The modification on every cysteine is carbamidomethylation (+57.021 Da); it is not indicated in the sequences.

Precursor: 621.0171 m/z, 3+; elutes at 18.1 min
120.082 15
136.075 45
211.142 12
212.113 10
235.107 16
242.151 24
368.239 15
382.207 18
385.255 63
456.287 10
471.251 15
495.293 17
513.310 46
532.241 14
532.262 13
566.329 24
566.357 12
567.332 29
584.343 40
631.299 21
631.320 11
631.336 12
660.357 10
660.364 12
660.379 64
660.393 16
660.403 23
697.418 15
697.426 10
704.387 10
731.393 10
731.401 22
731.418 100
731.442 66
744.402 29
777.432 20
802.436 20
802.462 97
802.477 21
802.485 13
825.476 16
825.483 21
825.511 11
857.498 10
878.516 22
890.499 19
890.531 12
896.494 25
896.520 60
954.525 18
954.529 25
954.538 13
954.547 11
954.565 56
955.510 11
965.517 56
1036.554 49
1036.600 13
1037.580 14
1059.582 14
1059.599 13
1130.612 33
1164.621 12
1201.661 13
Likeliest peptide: LQTQLLQAYAAFQPLR, 0.99
Formula: C86H137N23O23 | Precursor error: +2.0 ppm | Share of listed intensity explained: 54% | Bonds covered: 11 of 15 | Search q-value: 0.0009 | Species: Pseudomonas syringae
Peak identities:
m/z 731.418: y6
m/z 802.462: y7
m/z 660.379: y5
m/z 385.255: y3
m/z 896.520: b8
m/z 965.517: y8
m/z 1036.554: y9
m/z 513.310: y4
m/z 136.075: immonium Y
m/z 584.343: b5
m/z 1130.612: b10
m/z 242.151: b2
m/z 566.329: b5-H2O
m/z 878.516: b8-H2O
m/z 825.483: b7
m/z 235.107: int(AY)
m/z 471.251: b4
m/z 120.082: immonium F
m/z 1059.582: b9
m/z 1201.661: b11
m/z 211.142: int(PL)
m/z 1164.621: y10
m/z 697.426: b6

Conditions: Species sampled: Pseudomonas syringae. Digestion was done with trypsin. MS instrument: TripleTOF 5600.